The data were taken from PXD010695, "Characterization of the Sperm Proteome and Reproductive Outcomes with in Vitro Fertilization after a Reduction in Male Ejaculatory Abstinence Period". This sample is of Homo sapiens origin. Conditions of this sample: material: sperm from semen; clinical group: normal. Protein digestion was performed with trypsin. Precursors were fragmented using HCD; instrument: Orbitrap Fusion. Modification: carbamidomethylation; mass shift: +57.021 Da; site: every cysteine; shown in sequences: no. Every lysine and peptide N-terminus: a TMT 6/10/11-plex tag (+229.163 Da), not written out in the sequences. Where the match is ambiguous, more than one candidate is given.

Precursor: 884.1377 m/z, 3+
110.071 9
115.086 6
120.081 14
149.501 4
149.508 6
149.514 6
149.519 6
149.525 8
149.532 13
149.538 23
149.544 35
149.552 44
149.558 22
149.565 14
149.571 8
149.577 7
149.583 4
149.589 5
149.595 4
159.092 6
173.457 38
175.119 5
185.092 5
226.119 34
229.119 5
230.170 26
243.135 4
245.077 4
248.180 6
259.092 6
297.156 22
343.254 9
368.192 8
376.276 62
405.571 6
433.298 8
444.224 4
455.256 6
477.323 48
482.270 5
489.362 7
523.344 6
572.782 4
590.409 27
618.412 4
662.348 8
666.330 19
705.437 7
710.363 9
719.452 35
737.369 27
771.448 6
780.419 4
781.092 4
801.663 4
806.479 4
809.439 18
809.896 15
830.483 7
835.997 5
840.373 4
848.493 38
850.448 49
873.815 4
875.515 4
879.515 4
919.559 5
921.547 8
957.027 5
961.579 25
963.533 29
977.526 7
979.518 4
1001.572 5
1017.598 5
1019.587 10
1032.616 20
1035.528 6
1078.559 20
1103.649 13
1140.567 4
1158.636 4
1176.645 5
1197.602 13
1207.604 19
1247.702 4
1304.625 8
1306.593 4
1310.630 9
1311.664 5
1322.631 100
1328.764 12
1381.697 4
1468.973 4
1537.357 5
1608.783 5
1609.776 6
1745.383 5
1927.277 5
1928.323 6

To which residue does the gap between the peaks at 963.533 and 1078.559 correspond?
The residue matching the gap of 115.026 is aspartate (D), residue mass 115.027.

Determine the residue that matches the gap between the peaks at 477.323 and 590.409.
The gap is 113.086, which matches leucine or isoleucine (L/I), residue mass 113.084.

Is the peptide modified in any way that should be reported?
The answer is no.

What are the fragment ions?
1322.631 (b10), 376.276 (y1), 850.448 (b6), 477.323 (y2), 848.493 (y5), 719.452 (y4), 226.119 (internal PQ), 963.533 (b7), 737.369 (b5), 590.409 (y3), 230.170 (intact tag), 961.579 (y6), 297.156 (internal PQA), 1032.616 (y7), 1078.559 (b8), 1207.604 (b9), 666.330 (b4), 120.081 (immonium F), 1103.649 (y8), 1328.764 (y10), 368.192 (internal PQAA), 1304.625 (b10-H2O), 830.483 (y5-H2O), 259.092 (internal EE), 229.119 (internal ID), 245.077 (internal DE), 243.135 (internal LE)

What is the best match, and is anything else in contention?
{"SFSDALIDEDPQAALEELTK": "confident"}

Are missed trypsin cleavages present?
None present.

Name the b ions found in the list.
b4, b5, b6, b7, b8, b9 and b10.